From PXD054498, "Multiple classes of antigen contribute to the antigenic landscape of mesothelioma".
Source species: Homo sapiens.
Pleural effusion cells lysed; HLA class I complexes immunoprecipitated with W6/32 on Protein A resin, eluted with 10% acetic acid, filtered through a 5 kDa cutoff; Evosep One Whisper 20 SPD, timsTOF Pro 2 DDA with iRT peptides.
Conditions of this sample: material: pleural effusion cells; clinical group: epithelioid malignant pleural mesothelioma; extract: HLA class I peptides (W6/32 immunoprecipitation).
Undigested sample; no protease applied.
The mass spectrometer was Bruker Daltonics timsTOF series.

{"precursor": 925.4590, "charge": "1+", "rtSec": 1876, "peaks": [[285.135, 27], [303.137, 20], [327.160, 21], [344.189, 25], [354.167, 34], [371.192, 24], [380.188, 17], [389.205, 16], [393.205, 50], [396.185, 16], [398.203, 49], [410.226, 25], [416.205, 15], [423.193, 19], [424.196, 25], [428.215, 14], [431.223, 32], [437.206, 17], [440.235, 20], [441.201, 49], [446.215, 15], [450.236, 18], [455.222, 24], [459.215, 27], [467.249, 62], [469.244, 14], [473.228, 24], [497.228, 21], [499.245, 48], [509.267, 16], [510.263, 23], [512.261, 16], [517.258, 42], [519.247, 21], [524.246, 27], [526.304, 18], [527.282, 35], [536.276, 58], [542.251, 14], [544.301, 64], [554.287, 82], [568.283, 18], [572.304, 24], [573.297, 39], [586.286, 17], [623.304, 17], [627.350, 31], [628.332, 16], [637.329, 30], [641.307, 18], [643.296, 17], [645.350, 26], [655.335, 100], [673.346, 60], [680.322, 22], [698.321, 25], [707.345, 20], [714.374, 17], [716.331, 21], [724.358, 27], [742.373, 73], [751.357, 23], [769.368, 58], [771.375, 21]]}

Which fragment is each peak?
354.167 -> y3; 389.205 -> int(SSLT); 431.223 -> a6; 441.201 -> b6-H2O; 459.215 -> b6; 467.249 -> y4; 536.276 -> y5-H2O; 544.301 -> a7; 554.287 -> y5; 572.304 -> b7; 623.304 -> y6-H2O; 641.307 -> y6; 645.350 -> a8; 655.335 -> b8-H2O; 673.346 -> b8; 680.322 -> y7-H2O; 698.321 -> y7; 742.373 -> b9-H2O; 751.357 -> y8-H2O; 769.368 -> y8

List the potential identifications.
GVAGSSLTSF, 99%

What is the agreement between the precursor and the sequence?
Calc. m/z 925.4625, error -3.8 ppm.

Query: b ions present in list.
b6, b7 and b8.